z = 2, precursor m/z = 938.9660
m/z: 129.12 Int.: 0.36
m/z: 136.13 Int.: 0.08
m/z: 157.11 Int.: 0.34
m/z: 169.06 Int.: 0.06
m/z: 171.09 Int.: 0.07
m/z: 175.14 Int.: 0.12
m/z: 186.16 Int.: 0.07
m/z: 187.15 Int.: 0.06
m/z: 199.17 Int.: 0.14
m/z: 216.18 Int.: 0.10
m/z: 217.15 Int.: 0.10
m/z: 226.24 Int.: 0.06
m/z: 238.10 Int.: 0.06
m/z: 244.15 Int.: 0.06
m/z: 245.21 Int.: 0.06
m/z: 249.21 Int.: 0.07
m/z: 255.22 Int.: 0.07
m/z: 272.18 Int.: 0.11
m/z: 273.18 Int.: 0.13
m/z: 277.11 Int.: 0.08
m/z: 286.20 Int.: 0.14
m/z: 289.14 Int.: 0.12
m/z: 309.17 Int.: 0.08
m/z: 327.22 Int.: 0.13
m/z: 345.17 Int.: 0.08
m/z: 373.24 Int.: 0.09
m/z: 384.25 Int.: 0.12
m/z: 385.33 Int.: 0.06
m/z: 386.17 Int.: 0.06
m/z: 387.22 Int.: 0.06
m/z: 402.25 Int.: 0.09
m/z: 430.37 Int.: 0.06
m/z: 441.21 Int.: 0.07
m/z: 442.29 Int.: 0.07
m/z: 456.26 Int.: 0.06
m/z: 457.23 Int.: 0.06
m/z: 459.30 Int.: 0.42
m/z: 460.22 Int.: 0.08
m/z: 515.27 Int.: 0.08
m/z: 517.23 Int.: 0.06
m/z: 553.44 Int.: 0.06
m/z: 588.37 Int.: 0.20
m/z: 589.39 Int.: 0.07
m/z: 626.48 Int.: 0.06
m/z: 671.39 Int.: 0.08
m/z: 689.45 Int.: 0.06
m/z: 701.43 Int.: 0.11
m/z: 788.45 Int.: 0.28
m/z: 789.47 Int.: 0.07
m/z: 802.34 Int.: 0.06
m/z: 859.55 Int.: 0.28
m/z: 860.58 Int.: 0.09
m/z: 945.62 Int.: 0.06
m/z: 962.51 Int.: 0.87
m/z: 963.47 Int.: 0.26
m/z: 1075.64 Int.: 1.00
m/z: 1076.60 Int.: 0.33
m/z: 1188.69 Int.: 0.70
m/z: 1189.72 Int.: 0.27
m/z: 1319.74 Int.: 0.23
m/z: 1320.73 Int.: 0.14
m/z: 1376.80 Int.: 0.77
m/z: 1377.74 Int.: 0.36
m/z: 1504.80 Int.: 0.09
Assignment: GVESQGMLLCASIEGINR
Confidence: near certain
Formula: C77H133N23O27S2; Theoretical neutral mass: 1875.9183 Da; Mass error: -0.4 ppm; Intensity explained: 80%; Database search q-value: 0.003; Protein match: Tyrosine--tRNA ligase, cytoplasmic (YARS1, P54577); Location: 433-450; Precursor neutral mass: 1875.917 Da
Annotated peaks: 129.12 a2 | 157.11 b2 | 175.14 y1 | 272.18 y2-NH3 | 286.20 b3 | 289.14 y2 | 345.17 a4 | 373.24 b4 | 384.25 y3-H2O | 402.25 y3 | 441.21 y4-H2O | 442.29 y4-NH3 | 459.30 y4 | 460.22 y4 13C | 588.37 y5 | 589.39 y5 13C | 671.39 b7-H2O | 701.43 y6 | 788.45 y7 | 789.47 y7 13C | 802.34 b8 | 859.55 y8 | 860.58 y8 13C | 945.62 y9-NH3 | 962.51 y9 | 963.47 y9 13C | 1075.64 y10 | 1076.60 y10 13C | 1188.69 y11 | 1189.72 y11 13C | 1319.74 y12 | 1320.73 y12 13C | 1376.80 y13 | 1377.74 y13 13C | 1504.80 y14

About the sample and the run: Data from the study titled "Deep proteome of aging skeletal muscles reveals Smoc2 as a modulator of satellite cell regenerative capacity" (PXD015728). Sampled organism(s): Homo sapiens. Digestion was done with trypsin. Instrument for these spectra: Orbitrap Fusion Lumos. MS2 resolution: low (0.5 m/z tolerance).